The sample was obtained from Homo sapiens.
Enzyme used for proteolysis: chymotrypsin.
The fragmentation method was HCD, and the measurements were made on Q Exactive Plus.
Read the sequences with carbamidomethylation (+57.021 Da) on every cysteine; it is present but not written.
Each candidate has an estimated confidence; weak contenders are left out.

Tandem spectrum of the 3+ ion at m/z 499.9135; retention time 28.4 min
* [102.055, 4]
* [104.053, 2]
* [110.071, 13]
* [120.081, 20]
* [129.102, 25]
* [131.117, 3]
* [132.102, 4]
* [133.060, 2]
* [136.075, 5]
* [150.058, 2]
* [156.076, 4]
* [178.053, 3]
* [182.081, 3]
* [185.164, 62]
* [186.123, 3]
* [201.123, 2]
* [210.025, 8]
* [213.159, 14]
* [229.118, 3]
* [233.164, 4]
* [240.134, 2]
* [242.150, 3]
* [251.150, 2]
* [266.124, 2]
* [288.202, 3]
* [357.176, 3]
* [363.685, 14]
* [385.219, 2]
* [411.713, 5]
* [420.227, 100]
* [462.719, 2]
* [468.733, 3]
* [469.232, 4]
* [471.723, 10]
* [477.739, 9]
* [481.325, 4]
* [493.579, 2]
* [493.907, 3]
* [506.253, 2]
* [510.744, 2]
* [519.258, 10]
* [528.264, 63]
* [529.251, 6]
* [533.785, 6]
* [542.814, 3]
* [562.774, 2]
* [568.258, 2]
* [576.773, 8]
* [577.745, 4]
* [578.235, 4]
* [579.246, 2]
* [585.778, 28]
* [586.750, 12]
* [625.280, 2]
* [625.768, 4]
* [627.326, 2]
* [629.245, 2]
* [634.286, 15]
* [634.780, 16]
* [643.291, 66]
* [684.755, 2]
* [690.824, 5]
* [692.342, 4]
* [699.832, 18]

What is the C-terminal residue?
L/I, that is, leucine or isoleucine.

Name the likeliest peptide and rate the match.
VLDDTN[Deamidated]HERERL
Est. probability: 0.99
Could also be: nothing close

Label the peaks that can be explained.
102.055 [Imm-E] | 110.071 [Imm-H] | 132.102 [y1] | 185.164 [a2] | 201.123 [internal-LD-CO] | 213.159 [b2] | 229.118 [internal-LD] | 288.202 [y2] | 411.713 [y6-NH3++] | 420.227 [y6++] | 468.733 [y7-H2O++] | 469.232 [y7-NH3++] | 477.739 [y7++] | 493.907 [precursor-H2O+++] | 519.258 [y8-H2O++] | 528.264 [y8++] | 576.773 [y9-H2O++] | 585.778 [y9++] | 634.286 [y10-H2O++] | 634.780 [y10-NH3++] | 643.291 [y10++] | 690.824 [y11-H2O++] | 699.832 [y11++]

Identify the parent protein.
2',3'-cyclic-nucleotide 3'-phosphodiesterase (CNP, P09543), residues 120 to 131.

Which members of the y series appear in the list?
y1, y2, y6, y7, y8, y9, y10 and y11.

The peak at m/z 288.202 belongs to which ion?
m/z 288.202 is assigned as y2, that is, the last 2 residues (RL), charge 1+.

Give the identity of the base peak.
Peak m/z 420.227 -> y6++: the last 6 residues (HERERL), charge 2+.